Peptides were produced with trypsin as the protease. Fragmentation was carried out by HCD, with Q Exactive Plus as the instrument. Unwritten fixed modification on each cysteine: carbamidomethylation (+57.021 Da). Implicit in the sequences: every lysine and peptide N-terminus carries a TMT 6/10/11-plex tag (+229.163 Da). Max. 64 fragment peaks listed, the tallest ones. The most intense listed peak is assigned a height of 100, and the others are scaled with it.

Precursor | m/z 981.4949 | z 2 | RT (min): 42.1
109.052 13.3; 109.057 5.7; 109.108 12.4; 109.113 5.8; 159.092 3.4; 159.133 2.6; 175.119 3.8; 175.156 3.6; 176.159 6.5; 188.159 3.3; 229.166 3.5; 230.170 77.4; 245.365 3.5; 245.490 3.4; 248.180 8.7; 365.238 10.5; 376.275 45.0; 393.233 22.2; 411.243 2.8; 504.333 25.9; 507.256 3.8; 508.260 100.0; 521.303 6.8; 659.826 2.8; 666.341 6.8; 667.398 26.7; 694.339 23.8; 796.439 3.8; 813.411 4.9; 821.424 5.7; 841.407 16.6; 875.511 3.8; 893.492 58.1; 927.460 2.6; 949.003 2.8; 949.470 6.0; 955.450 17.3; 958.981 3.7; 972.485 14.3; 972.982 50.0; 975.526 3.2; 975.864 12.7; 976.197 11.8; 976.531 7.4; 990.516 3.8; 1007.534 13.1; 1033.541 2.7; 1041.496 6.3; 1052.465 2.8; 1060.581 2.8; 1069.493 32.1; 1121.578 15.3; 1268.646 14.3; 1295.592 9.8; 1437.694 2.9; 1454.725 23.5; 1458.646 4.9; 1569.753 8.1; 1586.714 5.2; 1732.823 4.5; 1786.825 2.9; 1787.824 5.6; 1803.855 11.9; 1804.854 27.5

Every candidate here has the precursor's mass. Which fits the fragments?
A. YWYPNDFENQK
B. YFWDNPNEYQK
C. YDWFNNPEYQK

Which one? C, YDWFNNPEYQK. Totals of matched b and y ions: 6 for A, 13 for B and 19 for C.

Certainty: confident, 99%
Ion assignments:
y1+ +K: 376.275
y2+ +Q: 504.333
y3+ +Y: 667.398
y4+ +E: 796.439
y5+ +P: 893.492
y6+ +N: 1007.534
y7+ +N: 1121.578
y8+ +F: 1268.646
y9+ +W: 1454.725
y10+ +D: 1569.753
b1+ +Y: 393.233
b2+ +D: 508.260
b3+ +W: 694.339
b4+ +F: 841.407
b5+ +N: 955.450
b6+ +N: 1069.493
b8+ +PE: 1295.592
b9+ +Y: 1458.646
b10+ +Q: 1586.714
y6-NH3+: 990.516
y9-NH3+: 1437.694
b6-NH3+: 1052.465
a1+: 365.238
a3+: 666.341
a4+: 813.411
a5+: 927.460
a6+: 1041.496
p-H2O++: 972.485
p-NH3++: 972.982
immonium W: 159.092
tag ion: 230.170